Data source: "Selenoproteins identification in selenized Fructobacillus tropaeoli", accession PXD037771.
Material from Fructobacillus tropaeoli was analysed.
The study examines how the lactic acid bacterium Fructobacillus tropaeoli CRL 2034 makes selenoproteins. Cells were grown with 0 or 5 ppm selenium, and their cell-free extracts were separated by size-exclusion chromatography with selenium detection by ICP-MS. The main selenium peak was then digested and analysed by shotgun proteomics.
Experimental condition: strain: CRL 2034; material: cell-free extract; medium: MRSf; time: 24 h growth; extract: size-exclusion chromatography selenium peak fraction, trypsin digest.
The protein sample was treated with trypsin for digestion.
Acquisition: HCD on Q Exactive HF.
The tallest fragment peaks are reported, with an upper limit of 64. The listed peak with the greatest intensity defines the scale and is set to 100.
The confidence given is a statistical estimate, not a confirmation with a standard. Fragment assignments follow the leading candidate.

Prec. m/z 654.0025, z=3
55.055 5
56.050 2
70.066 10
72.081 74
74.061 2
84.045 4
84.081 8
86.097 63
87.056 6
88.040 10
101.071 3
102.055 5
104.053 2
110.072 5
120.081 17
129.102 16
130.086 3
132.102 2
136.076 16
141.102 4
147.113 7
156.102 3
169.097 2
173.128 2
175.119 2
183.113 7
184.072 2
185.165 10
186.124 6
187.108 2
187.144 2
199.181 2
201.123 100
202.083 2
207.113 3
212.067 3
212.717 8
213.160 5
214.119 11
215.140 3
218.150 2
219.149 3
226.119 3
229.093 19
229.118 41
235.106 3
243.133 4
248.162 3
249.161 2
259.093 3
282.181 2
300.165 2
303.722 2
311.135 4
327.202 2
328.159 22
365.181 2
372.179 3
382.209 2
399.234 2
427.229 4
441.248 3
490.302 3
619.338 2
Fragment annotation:
72.08 imm(V)
74.06 y1^2+
84.05 imm(E-H2O)
84.08 imm(K-NH3)
86.10 imm(L/I)
87.06 imm(N)
88.04 a1
102.06 imm(E)
129.10 y1-H2O
130.09 y1-NH3
147.11 y1
169.10 int(VS-H2O)
185.17 int(LV-CO)
186.12 int(VN-CO)
187.11 int(VS)
201.12 a2
213.16 int(LV)
214.12 int(VN)
215.14 int(LE-CO)
229.09 int(NN)
229.12 b2
243.13 int(LE)
248.16 y2
259.09 int(EE)
327.20 int(LVN)
372.18 int(LEE)
427.23 int(VNNV)
441.25 int(LVNN)
490.30 y4
619.34 y5
Proposed sequence: DLVNNVLEEVSEENKTK
Assignment confidence: 90%
Could also be: none
Modifications: none; Elemental formula: C82H138N22O33; Cleavages seen: 5 of 16; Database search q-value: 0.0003; From protein: Deoxyadenosine/deoxycytidine kinase (Dck) (FTRO_0080260, A0A3F3H149); Species: Fructobacillus tropaeoli; Measured neutral mass: 1958.986 Da; Residues the ladder does not order: D1-L2, V3-E12, N14-K15